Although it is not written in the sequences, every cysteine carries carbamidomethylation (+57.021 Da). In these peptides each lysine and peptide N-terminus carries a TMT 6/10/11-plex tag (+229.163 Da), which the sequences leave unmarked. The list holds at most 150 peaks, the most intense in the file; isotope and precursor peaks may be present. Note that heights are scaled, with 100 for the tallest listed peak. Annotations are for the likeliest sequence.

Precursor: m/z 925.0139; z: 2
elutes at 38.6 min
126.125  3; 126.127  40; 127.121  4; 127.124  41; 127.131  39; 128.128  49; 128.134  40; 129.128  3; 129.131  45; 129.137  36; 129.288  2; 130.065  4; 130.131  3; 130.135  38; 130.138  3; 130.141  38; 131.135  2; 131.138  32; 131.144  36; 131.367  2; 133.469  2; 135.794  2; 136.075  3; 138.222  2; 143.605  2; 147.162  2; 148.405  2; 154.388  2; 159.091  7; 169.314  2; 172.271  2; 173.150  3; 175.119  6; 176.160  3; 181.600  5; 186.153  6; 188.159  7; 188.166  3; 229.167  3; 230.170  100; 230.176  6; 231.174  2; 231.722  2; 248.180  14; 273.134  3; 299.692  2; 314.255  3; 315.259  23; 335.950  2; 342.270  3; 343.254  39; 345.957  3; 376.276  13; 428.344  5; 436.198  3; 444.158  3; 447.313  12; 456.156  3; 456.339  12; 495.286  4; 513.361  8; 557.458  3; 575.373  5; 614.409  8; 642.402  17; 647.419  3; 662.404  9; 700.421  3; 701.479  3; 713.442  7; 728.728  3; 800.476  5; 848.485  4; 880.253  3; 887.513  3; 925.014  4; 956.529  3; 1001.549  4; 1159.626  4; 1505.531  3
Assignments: 126.125: tag reporter, 126.127: tag reporter, 127.121: tag reporter, 127.124: tag reporter, 127.131: tag reporter, 128.128: tag reporter, 128.134: tag reporter, 129.128: tag reporter, 129.131: tag reporter, 129.137: tag reporter, 130.131: tag reporter, 130.135: tag reporter, 130.138: tag reporter, 130.141: tag reporter, 131.135: tag reporter, 131.138: tag reporter, 131.144: tag reporter, 159.091: immonium W, 230.170: tag ion, 231.174: tag ion M+1, 315.259: a1+, 343.254: b1+, 376.276: y1+, 428.344: a2+, 447.313: y2+, 456.339: b2+, 513.361: b3+, 575.373: y3+, 614.409: a4+, 642.402: b4+, 662.404: y4+, 713.442: b5+, 800.476: b6+, 848.485: y5+, 887.513: b7+, 925.014: precursor++, 1001.549: b8+
Rank 1: LLGEASSNWSQAK - confident, 99%
Calculated mass: 1848.0147 Da | Organism: Rattus norvegicus | Measured neutral mass: 1848.013 Da | Stretches of unproven order: none

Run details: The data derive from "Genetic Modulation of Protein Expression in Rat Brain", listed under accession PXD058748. The material is from Rattus norvegicus. Recorded for this sample: material: whole brain. Protease for the digest: trypsin. Precursors were fragmented using HCD; instrument: Orbitrap Fusion.